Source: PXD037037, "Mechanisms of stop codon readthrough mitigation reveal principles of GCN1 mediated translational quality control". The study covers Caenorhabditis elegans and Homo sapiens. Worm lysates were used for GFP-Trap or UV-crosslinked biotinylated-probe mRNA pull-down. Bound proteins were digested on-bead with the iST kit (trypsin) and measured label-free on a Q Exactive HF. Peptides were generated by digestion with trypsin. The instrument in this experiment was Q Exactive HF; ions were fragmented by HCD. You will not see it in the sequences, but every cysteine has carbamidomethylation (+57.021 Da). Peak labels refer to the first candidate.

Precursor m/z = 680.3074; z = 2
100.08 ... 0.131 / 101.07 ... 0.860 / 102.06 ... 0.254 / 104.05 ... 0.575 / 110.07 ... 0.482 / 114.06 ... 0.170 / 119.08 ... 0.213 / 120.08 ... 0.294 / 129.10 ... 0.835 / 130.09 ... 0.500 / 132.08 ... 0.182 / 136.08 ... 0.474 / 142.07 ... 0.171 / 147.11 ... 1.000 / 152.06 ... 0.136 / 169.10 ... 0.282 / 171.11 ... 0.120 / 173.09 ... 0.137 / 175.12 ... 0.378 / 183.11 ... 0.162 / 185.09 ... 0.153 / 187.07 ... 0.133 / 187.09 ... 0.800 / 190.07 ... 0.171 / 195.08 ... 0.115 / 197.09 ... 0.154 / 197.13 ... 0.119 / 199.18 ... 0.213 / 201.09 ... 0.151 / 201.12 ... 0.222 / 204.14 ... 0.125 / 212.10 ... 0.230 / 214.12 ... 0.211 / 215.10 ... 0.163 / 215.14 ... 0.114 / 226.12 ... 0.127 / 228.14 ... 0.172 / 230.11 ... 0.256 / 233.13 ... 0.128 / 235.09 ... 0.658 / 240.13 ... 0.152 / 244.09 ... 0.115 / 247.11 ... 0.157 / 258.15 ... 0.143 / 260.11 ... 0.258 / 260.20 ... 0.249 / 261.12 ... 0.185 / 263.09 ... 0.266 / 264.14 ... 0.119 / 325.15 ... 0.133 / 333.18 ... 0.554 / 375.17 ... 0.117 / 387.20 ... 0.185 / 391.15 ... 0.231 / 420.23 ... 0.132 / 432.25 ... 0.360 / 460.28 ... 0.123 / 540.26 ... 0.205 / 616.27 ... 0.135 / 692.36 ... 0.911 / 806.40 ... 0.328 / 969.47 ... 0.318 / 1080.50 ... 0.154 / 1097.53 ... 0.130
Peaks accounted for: 101.07 Imm-Q, 102.06 Imm-E, 104.05 Imm-M, 129.10 y1-H2O, 130.09 y1-NH3, 136.08 Imm-Y, 147.11 y1, 235.09 a2, 258.15 y2-H2O, 263.09 b2, 333.18 y3, 375.17 int(YNP), 391.15 b3, 432.25 y4, 540.26 y9-H2O²⁺, 692.36 y6, 806.40 y7, 969.47 y8, 1080.50 y9-NH3, 1097.53 y9
ID: MMQYNPYVGEK
Probability: 0.99
Bond coverage: 7 of 10
Neutral mass: 1358.600 Da
Residues whose order the peaks leave open: P6-Y7, G9-E10